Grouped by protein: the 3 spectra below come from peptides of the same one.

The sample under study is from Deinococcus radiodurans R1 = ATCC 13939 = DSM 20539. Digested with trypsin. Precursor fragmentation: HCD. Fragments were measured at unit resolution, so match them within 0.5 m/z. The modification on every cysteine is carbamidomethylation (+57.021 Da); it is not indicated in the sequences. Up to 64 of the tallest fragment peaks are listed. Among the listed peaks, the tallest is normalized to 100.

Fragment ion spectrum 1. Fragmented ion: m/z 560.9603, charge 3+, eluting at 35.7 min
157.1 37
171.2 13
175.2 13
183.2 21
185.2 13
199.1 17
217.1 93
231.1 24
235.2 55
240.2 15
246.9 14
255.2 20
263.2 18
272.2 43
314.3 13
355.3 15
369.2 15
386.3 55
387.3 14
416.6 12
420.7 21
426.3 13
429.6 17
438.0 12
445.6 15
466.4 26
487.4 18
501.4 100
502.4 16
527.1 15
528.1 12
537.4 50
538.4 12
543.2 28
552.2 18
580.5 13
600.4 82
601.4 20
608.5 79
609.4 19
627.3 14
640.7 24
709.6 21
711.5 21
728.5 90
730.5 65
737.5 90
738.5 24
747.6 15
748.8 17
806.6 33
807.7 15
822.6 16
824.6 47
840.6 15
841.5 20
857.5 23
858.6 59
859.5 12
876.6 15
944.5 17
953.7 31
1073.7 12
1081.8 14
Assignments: 157.1 -> y1-H2O; 175.2 -> y1; 272.2 -> y2; 369.2 -> b7^2+ or y3-NH3; 386.3 -> y3; 387.3 -> y3 isotope; 429.6 -> y7^2+; 466.4 -> b4; 501.4 -> y4; 502.4 -> y4 isotope; 537.4 -> b5 or y9^2+; 580.5 -> a6; 600.4 -> y5; 601.4 -> y5 isotope; 608.5 -> b6 or y11^2+; 711.5 -> y6-NH3; 728.5 -> y6; 737.5 -> b7; 738.5 -> b7 isotope; 824.6 -> b8; 857.5 -> y7; 944.5 -> y8; 953.7 -> b9; 1073.7 -> y9; 1081.8 -> b10
Potential peptides:
#1 RPIVAAESEQVDNPR (confidence 0.99)

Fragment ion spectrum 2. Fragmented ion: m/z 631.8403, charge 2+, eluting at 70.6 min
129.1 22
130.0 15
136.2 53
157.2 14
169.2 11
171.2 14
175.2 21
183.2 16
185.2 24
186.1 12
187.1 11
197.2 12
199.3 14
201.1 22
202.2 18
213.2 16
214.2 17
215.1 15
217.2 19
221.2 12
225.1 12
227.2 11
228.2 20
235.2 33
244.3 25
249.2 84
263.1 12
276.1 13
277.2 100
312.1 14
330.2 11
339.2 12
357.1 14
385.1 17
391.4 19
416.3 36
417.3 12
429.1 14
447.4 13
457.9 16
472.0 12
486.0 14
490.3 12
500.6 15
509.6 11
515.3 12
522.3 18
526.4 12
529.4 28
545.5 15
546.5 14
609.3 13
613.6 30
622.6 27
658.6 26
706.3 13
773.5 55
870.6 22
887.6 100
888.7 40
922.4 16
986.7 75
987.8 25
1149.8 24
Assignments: 136.2 -> Imm-Y; 157.2 -> y1-H2O; 175.2 -> y1; 249.2 -> a2; 277.2 -> b2; 416.3 -> y4; 417.3 -> y4 isotope; 490.3 -> b4; 529.4 -> y5; 658.6 -> y6; 773.5 -> y7; 870.6 -> y8-NH3; 887.6 -> y8; 888.7 -> y8 isotope; 986.7 -> y9; 987.8 -> y9 isotope; 1149.8 -> y10
Potential peptides:
#1 IYVNDELGALR (confidence 0.99)

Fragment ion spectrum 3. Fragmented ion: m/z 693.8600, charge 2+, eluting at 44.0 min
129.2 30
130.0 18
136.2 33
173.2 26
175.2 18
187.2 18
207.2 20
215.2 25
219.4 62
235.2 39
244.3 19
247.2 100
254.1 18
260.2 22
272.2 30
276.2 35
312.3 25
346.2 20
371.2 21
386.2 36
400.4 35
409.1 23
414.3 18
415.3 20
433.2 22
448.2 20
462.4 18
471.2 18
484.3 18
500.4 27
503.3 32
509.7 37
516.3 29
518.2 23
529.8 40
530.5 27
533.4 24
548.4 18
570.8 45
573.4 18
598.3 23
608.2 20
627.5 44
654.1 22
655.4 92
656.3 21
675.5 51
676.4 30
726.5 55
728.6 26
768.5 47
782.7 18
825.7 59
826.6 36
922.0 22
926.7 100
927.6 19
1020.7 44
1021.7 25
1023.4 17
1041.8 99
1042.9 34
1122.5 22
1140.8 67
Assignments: 175.2 -> y1; 219.4 -> a2; 247.2 -> b2; 276.2 -> y2; 346.2 -> b3; 500.4 -> b5-H2O; 518.2 -> b5; 570.8 -> y12^2+; 598.3 -> y6; 655.4 -> y7; 656.3 -> y7 isotope; 768.5 -> y8; 926.7 -> y10; 927.6 -> y10 isotope; 1041.8 -> y11; 1042.9 -> y11 isotope; 1140.8 -> y12
Potential peptides:
#1 VFVDGTLGGAGHTR (confidence 0.99)

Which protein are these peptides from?
Ribosomal RNA small subunit methyltransferase H (rsmH, Q9RT99).

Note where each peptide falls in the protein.
VFVDGTLGGAGHTR (46-59), IYVNDELGALR (225-235), RPIVAAESEQVDNPR (280-294).

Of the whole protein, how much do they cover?
The sequence coverage is 40 of 312 residues, equal to 13%.